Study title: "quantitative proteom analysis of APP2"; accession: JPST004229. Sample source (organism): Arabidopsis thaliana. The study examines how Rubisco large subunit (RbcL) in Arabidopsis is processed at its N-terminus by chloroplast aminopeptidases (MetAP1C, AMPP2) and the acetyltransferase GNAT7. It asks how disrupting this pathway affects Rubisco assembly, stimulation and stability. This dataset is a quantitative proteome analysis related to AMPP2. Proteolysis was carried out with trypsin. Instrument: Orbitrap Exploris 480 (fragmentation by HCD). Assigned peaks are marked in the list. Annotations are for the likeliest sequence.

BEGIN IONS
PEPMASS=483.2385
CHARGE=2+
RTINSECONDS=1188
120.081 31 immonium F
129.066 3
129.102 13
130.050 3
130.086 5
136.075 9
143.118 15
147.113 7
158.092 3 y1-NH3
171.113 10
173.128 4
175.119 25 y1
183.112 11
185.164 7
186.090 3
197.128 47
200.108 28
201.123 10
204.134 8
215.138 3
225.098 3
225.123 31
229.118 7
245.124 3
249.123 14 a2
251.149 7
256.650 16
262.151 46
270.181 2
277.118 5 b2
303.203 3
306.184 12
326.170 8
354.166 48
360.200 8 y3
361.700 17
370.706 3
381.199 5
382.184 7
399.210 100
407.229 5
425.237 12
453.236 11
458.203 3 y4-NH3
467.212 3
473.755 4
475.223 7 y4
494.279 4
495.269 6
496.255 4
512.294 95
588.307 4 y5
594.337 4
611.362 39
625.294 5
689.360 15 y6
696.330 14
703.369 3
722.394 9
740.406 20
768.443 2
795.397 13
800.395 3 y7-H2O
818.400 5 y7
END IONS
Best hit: FETIDQGR (confidence 90%)
Precursor mass error: +1.1 ppm | Backbone bonds with an ion: 6 of 7 | Observed mass: 964.462 Da | Order taken from the database: Q6-G7